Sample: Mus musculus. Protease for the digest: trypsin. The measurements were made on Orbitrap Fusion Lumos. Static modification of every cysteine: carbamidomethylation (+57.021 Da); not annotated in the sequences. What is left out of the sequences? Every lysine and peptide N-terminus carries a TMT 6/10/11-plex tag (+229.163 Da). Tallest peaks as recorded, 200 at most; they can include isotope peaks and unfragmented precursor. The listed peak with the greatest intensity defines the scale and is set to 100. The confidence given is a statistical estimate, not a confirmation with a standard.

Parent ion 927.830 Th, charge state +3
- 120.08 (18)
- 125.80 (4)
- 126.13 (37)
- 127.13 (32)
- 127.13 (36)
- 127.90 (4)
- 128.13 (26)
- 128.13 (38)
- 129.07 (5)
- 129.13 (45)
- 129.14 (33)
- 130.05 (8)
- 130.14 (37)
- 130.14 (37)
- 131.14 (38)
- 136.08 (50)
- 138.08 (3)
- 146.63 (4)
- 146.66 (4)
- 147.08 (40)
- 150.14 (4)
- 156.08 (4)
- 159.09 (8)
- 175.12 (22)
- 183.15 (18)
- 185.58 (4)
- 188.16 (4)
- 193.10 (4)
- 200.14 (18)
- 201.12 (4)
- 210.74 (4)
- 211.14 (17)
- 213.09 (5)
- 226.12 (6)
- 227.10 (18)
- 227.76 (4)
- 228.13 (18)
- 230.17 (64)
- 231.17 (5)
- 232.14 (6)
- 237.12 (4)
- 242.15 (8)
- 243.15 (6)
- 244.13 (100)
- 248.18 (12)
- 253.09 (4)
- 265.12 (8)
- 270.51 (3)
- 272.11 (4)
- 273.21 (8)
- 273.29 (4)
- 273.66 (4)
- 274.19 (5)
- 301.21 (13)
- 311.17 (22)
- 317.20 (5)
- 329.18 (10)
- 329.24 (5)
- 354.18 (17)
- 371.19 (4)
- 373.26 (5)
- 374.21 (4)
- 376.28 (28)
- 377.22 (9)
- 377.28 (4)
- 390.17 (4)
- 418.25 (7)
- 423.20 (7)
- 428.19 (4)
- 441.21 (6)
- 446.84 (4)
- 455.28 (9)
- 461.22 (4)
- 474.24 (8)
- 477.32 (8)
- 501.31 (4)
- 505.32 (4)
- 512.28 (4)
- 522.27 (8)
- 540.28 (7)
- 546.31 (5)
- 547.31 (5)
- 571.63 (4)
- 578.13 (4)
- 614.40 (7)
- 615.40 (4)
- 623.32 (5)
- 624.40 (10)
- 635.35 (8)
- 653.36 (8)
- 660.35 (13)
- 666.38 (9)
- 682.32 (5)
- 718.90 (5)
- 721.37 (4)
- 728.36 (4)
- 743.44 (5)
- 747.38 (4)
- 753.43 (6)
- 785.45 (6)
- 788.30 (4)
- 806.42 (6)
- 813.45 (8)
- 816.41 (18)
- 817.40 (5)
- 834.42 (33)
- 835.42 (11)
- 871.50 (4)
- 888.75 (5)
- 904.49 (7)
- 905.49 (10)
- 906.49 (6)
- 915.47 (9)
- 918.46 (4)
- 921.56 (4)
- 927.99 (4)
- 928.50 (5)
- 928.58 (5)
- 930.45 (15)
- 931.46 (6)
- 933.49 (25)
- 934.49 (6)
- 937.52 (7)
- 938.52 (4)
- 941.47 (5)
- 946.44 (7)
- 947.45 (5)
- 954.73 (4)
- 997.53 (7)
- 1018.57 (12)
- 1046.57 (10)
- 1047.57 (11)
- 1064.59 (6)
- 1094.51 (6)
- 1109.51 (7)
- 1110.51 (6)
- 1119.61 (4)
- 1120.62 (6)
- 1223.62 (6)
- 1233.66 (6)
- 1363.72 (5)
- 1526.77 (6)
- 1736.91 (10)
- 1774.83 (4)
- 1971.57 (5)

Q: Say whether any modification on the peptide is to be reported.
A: The answer is no.

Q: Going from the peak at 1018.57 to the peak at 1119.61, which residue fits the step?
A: The step is 101.04; threonine (T) has residue mass 101.05 and matches it.

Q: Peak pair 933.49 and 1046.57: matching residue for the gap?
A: The separation is 113.08, consistent with leucine or isoleucine (L/I) at residue mass 113.08.

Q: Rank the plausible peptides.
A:
1. STQNSSVLPLYENTFQELQVVR (prob. 99%)

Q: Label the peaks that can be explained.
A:
immonium F: 120.08
reporter: 126.13
reporter: 127.13
reporter: 127.13
reporter: 128.13
reporter: 128.13
reporter: 129.13
reporter: 129.14
reporter: 130.14
reporter: 130.14
reporter: 131.14
immonium Y: 136.08
y1: 175.12
intact tag: 230.17
intact tag isotope: 231.17
y2: 274.19
b1: 317.20
internal-QEL: 371.19
y3: 373.26
internal-PLY: 374.21
b2: 418.25
y4: 501.31
b3: 546.31
y5: 614.40
y5 isotope: 615.40
b4: 660.35
y6: 743.44
b5: 747.38
a6: 806.42
b6-H2O: 816.41
b6-H2O isotope: 817.40
b6: 834.42
b6 isotope: 835.42
y7: 871.50
a7: 905.49
a7 isotope: 906.49
b7-H2O: 915.47
b7: 933.49
b7 isotope: 934.49
y8: 1018.57
b8: 1046.57
b8 isotope: 1047.57
y9: 1119.61
y9 isotope: 1120.62
y10: 1233.66

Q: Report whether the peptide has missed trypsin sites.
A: Count: 0.

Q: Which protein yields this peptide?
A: Protein ITPRID2 (Itprid2, Q922B9), residues 940 to 961.

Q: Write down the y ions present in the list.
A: y1, y2, y3, y4, y5, y6, y7, y8, y9 and y10.

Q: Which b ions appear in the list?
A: b1, b2, b3, b4, b5, b6, b7 and b8.